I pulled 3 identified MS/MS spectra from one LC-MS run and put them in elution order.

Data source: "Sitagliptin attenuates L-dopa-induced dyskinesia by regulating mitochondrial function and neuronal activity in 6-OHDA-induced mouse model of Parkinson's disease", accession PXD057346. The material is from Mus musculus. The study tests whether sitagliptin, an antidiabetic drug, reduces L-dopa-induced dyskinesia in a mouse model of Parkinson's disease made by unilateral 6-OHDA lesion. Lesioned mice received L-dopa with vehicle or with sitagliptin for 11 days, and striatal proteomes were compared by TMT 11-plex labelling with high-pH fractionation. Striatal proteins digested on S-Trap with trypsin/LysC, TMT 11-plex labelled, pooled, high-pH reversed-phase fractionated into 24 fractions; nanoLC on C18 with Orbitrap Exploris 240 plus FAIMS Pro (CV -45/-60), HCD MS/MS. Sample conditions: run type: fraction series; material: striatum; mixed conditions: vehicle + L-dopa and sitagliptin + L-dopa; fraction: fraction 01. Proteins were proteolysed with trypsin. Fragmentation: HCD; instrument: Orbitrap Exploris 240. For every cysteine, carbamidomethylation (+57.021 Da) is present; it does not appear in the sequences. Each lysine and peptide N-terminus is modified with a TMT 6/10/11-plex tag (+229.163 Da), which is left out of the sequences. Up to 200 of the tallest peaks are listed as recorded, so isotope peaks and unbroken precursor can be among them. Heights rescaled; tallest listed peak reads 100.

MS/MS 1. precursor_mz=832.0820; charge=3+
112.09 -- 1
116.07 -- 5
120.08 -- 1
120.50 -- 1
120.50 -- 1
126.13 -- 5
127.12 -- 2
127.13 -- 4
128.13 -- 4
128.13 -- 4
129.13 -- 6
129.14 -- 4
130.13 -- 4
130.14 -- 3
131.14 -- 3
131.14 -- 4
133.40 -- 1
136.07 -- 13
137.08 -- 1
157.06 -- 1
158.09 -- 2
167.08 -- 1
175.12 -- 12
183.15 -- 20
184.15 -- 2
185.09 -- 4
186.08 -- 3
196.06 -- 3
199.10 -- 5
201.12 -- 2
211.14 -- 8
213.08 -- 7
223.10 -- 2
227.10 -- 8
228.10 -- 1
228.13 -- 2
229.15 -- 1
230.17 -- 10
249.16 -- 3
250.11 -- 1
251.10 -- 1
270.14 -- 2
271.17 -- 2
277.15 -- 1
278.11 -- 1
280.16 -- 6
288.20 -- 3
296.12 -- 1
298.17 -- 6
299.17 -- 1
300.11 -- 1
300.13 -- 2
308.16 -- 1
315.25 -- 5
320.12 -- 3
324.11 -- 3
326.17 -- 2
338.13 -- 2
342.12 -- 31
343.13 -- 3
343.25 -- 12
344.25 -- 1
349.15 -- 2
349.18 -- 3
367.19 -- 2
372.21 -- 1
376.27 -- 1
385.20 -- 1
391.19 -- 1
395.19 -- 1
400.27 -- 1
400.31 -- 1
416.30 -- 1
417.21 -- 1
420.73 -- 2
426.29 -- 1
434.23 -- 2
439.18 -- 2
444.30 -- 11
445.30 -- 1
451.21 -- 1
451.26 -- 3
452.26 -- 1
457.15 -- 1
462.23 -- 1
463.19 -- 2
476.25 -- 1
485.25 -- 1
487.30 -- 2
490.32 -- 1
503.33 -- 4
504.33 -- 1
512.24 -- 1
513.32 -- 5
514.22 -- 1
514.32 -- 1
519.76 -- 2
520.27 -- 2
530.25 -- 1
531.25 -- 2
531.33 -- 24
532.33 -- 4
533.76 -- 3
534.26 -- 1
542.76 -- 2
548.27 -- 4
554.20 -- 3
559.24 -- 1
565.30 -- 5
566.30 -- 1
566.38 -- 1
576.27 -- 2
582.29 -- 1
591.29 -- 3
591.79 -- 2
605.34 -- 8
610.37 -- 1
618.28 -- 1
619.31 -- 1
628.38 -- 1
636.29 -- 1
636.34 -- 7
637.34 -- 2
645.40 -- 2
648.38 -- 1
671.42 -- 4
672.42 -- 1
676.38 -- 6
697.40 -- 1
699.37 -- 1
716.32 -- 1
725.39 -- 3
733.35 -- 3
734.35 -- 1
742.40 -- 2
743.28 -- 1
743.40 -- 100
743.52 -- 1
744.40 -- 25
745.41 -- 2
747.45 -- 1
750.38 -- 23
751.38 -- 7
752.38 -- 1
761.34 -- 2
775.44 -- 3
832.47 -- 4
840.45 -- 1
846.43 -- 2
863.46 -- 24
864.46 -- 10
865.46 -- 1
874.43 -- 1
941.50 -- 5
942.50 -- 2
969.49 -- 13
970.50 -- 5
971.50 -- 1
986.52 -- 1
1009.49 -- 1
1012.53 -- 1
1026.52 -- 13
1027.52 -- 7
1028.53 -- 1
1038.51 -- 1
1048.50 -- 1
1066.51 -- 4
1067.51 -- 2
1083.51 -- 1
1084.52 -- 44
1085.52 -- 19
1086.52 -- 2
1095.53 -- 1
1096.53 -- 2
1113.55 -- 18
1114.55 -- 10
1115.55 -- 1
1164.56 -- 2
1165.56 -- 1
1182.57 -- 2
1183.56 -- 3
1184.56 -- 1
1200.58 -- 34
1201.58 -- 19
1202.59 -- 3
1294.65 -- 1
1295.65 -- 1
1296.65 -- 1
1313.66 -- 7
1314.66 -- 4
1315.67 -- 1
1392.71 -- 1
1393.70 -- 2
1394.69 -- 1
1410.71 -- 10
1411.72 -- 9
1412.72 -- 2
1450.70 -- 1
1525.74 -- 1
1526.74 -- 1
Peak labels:
ion	m/z
y1	175.12
y2	288.20
y3	451.26
y4	565.30
y5	636.34
y6	750.38
y7	863.46
y8	1026.52
y9	1113.55
y10	1200.58
y11	1313.66
y12	1410.71
y13	1525.74
b1	343.25
b2	444.30
b3	531.33
b4	628.38
b5	743.40
b6	840.45
b7	969.49
b8	1084.52
b10	1294.65
y1-17	158.09
y2-17	271.17
y3-17	434.23
y4-17	548.27
y5-17	619.31
y6-17	733.35
y7-17	846.43
y8-17	1009.49
y9-18	1095.53
y9-17	1096.53
y10-18	1182.57
y10-17	1183.56
y11-18	1295.65
y12-18	1392.71
y12-17	1393.70
b2-18	426.29
b3-18	513.32
b4-18	610.37
b5-18	725.39
b8-18	1066.51
b12-18	1450.70
a1	315.25
a2	416.30
a3	503.33
a7	941.50
internal SP-18	167.08
internal PL-28	183.15
internal SP	185.09
internal NA	186.08
internal PE-28	199.10
internal LS	201.12
internal PL	211.14
internal PD	213.08
internal SY-28	223.10
internal PE	227.10
internal IN	228.13
internal YI-28	249.16
internal NY-28	250.11
internal SY	251.10
internal YI	277.15
internal NY	278.11
internal PLS-18	280.16
internal PLS	298.17
internal INA	299.17
internal SPD	300.11
internal NAN	300.13
internal SSY-18	320.12
internal DPE-18	324.11
internal DPL	326.17
internal SSY	338.13
internal DPE	342.12
internal ANY	349.15
internal PLSS	385.20
internal YIN	391.19
internal PDPE	439.18
internal LSSY	451.21
internal DPED	457.15
internal YINA	462.23
internal NANY	463.19
internal PDPED	554.20
immonium R-17	112.09
immonium Y	136.07
whole tag	230.17
reporter	126.13
reporter	127.12
reporter	127.13
reporter	128.13
reporter	128.13
reporter	129.13
reporter	129.14
reporter	130.13
reporter	130.14
reporter	131.14
reporter	131.14
immonium Y isotope	137.08
internal PL-28 isotope	184.15
internal PE isotope	228.10
internal DPE isotope	343.13
b1 isotope	344.25
b2 isotope	445.30
y3 isotope	452.26
a3 isotope	504.33
b3-18 isotope	514.32
b3 isotope	532.33
y4 isotope	566.30
y5 isotope	637.34
y6-17 isotope	734.35
b5 isotope	744.40
b5 2nd isotope	745.41
y6 isotope	751.38
y6 2nd isotope	752.38
y7 isotope	864.46
y7 2nd isotope	865.46
a7 isotope	942.50
b7 isotope	970.50
b7 2nd isotope	971.50
y8 isotope	1027.52
y8 2nd isotope	1028.53
b8-18 isotope	1067.51
b8 isotope	1085.52
b8 2nd isotope	1086.52
y9 isotope	1114.55
y9 2nd isotope	1115.55
y10-17 isotope	1184.56
y10 isotope	1201.58
y10 2nd isotope	1202.59
y11-18 isotope	1296.65
y11 isotope	1314.66
y11 2nd isotope	1315.67
y12-17 isotope	1394.69
y12 isotope	1411.72
y12 2nd isotope	1412.72
y13 isotope	1526.74
Best match: LTSPDPEDPLSSYINANYIR - secure
Elemental formula: C108[13C]4H173N26[15N]O37; Backbone bonds with an ion: 19 of 19; Organism: Mus musculus; Neutral mass: 2493.224 Da

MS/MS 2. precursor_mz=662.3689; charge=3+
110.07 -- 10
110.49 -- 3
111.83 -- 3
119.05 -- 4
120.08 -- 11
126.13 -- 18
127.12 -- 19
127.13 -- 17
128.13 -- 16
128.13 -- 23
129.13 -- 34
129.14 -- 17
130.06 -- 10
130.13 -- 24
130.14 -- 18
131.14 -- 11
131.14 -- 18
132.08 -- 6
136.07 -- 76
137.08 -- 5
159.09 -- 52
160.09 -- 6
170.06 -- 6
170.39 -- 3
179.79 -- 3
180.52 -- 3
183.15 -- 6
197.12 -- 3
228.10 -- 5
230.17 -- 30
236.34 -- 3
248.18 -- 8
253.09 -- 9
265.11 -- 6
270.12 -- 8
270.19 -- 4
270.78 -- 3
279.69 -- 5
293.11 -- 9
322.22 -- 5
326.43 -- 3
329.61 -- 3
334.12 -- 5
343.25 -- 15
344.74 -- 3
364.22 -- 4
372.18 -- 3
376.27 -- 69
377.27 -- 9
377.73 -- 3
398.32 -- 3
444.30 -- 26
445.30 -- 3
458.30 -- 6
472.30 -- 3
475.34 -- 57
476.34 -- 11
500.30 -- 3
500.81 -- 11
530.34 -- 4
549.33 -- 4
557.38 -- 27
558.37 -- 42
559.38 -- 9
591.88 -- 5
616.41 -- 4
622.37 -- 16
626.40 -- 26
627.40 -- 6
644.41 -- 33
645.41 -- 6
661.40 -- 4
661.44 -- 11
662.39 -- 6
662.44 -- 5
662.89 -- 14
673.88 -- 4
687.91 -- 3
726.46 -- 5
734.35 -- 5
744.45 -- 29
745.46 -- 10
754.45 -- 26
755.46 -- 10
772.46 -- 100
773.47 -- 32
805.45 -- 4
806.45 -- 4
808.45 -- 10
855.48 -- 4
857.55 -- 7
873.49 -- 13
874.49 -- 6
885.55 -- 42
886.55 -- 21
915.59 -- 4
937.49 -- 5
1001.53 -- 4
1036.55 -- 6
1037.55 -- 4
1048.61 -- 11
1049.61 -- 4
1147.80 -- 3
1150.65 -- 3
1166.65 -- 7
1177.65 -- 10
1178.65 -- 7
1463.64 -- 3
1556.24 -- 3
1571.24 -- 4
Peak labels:
ion	m/z
y1	376.27
y2	475.34
y3	622.37
y4	808.45
y5	937.49
b1	343.25
b2	444.30
b3	557.38
b4	644.41
b5	772.46
b6	885.55
b7	1048.61
b8	1177.65
y3-64	558.37
y4-64	744.45
y5-64	873.49
y6-64	1036.55
b4-18	626.40
b5-18	754.45
a4	616.41
a6	857.55
internal YE-28	265.11
internal YE	293.11
internal WM(ox)	334.12
immonium Y	136.07
immonium W	159.09
whole tag	230.17
reporter	126.13
reporter	127.12
reporter	127.13
reporter	128.13
reporter	128.13
reporter	129.13
reporter	129.14
reporter	130.13
reporter	130.14
reporter	131.14
reporter	131.14
immonium Y isotope	137.08
immonium W isotope	160.09
y1 isotope	377.27
b2 isotope	445.30
y2 isotope	476.34
y3-64 isotope	559.38
b4-18 isotope	627.40
b4 isotope	645.41
y4-64 isotope	745.46
b5-18 isotope	755.46
b5 isotope	773.47
y5-64 isotope	874.49
b6 isotope	886.55
y6-64 isotope	1037.55
b7 isotope	1049.61
b8 isotope	1178.65
Best match: LTLSQIYEWM(ox)VK - secure
Elemental formula: C87[13C]8H151N17[15N]2O24S; Backbone bonds with an ion: 11 of 11; Organism: Mus musculus; Neutral mass: 1984.085 Da

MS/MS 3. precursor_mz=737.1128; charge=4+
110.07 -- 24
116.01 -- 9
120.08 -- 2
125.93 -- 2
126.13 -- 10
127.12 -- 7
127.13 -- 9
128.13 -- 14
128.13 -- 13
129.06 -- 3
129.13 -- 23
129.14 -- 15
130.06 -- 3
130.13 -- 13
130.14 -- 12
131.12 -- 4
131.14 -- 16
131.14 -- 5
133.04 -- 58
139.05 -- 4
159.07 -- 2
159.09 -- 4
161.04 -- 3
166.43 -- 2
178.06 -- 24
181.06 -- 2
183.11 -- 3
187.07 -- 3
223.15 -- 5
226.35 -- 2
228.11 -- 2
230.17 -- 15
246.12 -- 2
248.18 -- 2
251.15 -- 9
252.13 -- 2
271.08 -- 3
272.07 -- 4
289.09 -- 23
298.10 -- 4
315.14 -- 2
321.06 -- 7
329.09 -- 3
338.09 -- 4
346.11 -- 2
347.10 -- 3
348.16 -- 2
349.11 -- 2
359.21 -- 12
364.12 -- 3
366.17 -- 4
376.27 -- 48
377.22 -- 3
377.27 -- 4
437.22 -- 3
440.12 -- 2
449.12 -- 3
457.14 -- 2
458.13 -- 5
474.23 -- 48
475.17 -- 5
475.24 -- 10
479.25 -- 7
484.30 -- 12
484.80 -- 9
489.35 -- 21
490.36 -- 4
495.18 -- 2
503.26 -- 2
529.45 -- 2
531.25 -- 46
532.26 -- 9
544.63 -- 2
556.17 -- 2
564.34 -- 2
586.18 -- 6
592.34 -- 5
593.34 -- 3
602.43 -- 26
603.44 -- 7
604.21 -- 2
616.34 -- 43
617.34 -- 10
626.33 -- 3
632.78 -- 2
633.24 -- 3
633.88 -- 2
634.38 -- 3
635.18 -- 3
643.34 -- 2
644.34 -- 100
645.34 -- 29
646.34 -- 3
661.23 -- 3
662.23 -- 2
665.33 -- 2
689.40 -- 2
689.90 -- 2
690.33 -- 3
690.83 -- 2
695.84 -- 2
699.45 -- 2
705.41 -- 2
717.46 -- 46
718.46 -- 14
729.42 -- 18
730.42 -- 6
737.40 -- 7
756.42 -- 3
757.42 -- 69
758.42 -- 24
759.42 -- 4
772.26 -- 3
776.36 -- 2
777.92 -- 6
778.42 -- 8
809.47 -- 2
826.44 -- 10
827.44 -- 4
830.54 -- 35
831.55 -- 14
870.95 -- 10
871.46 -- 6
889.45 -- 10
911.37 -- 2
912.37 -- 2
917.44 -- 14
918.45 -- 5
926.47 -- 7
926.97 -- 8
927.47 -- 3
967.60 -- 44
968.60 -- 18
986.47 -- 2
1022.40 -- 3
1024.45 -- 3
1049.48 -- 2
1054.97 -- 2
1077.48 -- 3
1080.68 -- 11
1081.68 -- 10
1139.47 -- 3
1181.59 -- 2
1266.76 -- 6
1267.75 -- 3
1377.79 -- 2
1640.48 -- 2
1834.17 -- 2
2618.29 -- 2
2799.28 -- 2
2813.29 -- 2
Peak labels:
ion	m/z
y1	376.27
y2	489.35
y3	602.43
y4	717.46
y5	830.54
y6	967.60
y6^2+	484.30
y7	1080.68
y8	1266.76
y8^2+	633.88
y10^2+	777.92
y12^2+	870.95
b1	359.21
b2	474.23
b3	531.25
b4	644.34
b5	757.42
b6	917.44
b7	1077.48
y4-18	699.45
y9-17	1377.79
y9-17^2+	689.40
y13-17^2+	926.47
b4-18	626.33
a3	503.26
a4	616.34
a5	729.42
a6	889.45
a7	1049.48
internal GE-28	159.07
internal GE	187.07
internal LH-28	223.15
internal LH	251.15
internal CQ	289.09
internal QW	315.14
internal CC	321.06
internal GEC-18	329.09
internal CQG	346.11
internal GEC	347.10
internal HLD	366.17
internal WLH	437.22
internal CCQ	449.12
internal CQW	475.17
internal LHLD	479.25
internal ECQW	604.21
immonium H	110.07
immonium C(cam)	133.04
immonium W	159.09
whole tag	230.17
reporter	126.13
reporter	127.12
reporter	127.13
reporter	128.13
reporter	128.13
reporter	129.13
reporter	129.14
reporter	130.13
reporter	130.14
reporter	131.14
reporter	131.14
y1 isotope	377.27
b2 isotope	475.24
y6^2+ isotope	484.80
y2 isotope	490.36
b3 isotope	532.26
y3 isotope	603.44
a4 isotope	617.34
y8^2+ isotope	634.38
b4 isotope	645.34
b4 2nd isotope	646.34
y9-17^2+ isotope	689.90
y4 isotope	718.46
a5 isotope	730.42
b5 isotope	758.42
b5 2nd isotope	759.42
y10^2+ isotope	778.42
y5 isotope	831.55
y12^2+ isotope	871.46
b6 isotope	918.45
y13-17^2+ isotope	926.97
y13-17^2+ 2nd isotope	927.47
y6 isotope	968.60
y7 isotope	1081.68
y8 isotope	1267.75
Best match: EDGILCCQGECQWLHLDLIK - secure
Elemental formula: C122[13C]8H207N31[15N]2O38S3; Backbone bonds with an ion: 17 of 19; Organism: Mus musculus; Neutral mass: 2944.422 Da